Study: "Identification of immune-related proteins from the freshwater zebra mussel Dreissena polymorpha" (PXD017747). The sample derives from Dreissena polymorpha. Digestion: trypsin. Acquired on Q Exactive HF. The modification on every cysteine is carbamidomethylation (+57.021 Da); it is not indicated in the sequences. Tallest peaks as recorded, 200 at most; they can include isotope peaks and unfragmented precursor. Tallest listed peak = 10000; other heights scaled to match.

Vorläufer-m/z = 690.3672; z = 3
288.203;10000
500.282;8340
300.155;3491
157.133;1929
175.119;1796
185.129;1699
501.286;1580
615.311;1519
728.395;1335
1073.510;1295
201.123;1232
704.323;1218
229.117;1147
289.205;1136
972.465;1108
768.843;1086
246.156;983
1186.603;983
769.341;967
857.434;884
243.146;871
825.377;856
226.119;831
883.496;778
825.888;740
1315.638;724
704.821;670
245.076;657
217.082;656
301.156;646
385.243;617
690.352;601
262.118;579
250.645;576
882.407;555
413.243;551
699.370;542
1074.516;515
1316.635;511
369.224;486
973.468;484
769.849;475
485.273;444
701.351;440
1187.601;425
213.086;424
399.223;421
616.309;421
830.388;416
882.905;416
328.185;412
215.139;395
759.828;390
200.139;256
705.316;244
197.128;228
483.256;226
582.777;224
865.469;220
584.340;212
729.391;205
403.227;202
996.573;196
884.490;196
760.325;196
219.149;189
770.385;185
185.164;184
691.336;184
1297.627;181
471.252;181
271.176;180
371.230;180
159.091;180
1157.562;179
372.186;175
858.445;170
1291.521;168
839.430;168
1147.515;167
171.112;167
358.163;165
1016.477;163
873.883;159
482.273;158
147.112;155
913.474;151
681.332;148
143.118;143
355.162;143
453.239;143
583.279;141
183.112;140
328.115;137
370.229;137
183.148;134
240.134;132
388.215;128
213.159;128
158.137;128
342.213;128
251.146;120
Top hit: LADLVNKELTDEIDPDIR
Certainty: 0.99
Elemental formula: C89H149N23O33 | Calculated monoisotopic mass: 2068.0688 Da | Mass error: +5.3 ppm | Organism: Dreissena polymorpha | Neutral mass: 2068.080 Da | Residues the ladder does not order: L1-A2, V5-K7
Identified fragments: y2 = 288.20, y4 = 500.28, b3 = 300.16, a2 = 157.13, y1 = 175.12, b2 = 185.13, y4 iso1 = 501.29, y5 = 615.31, y6 = 728.40, y9 = 1073.51, int(DL-CO) = 201.12, int(DL) = 229.12, y2 iso1 = 289.21, y8 = 972.47, y10 = 1186.60, y7 = 857.43, int(NK) = 243.15, b8 = 883.50, y11 = 1315.64, int(DE) = 245.08, int(TD) = 217.08, b3 iso1 = 301.16, a4 = 385.24, y4++ = 250.65, b4 = 413.24, y9 iso1 = 1074.52, y11 iso1 = 1316.64, y8 iso1 = 973.47, int(NKEL) = 485.27, y10 iso1 = 1187.60, int(DP) = 213.09, int(ADLV) = 399.22, y5 iso1 = 616.31, int(DLV) = 328.19, int(LT) = 215.14, int(LT-H2O) = 197.13, y4-NH3 = 483.26, y3 = 403.23, b9 = 996.57, y13-H2O++ = 770.39, int(LV-CO) = 185.16, y11-H2O = 1297.63, y2-NH3 = 271.18, int(KEL) = 371.23, int(NKE) = 372.19, y7-H2O = 839.43, int(DEI) = 358.16, y4-H2O = 482.27, int(DPD) = 328.12, int(LV) = 213.16, a2 iso1 = 158.14, int(VNK) = 342.21, y4++ iso1 = 251.15